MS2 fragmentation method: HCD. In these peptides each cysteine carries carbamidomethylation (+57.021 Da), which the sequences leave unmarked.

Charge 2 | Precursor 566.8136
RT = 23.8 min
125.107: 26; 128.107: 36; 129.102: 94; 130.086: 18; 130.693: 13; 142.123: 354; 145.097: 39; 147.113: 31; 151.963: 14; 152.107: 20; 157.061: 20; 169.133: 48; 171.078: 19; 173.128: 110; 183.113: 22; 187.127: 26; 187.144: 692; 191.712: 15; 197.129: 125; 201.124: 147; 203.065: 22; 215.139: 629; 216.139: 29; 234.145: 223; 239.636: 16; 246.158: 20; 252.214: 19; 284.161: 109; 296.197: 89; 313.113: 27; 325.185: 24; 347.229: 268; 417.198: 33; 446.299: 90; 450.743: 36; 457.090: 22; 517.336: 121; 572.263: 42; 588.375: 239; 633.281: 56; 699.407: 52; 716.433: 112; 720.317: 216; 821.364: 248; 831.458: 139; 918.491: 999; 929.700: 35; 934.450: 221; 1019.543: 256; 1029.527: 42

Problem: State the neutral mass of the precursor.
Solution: In daltons, 1131.613, from (m/z − 1.00728) × 2.

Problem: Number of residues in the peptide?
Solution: The peptide is 11 residues long.

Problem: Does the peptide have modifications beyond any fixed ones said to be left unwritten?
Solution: No reportable modification.

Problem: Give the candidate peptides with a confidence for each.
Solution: ITSDQAAVISK (very high)

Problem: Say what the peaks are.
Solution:
y(1): 147.113
y(2): 234.145
y(3): 347.229
y(4): 446.299
y(5): 517.336
y(6): 588.375
y(7): 716.433
y(8): 831.458
y(9): 918.491
y(10): 1019.543
b(2): 215.139
b(4): 417.198
y(1)-H2O: 129.102
y(1)-NH3: 130.086
y(7)-NH3: 699.407
y(9)-H2O++: 450.743
b(2)-H2O: 197.129
b(3)-H2O: 284.161
a(2): 187.144
int IS-CO: 173.128
int IS-H2O: 183.113
int IS: 201.124
int SD: 203.065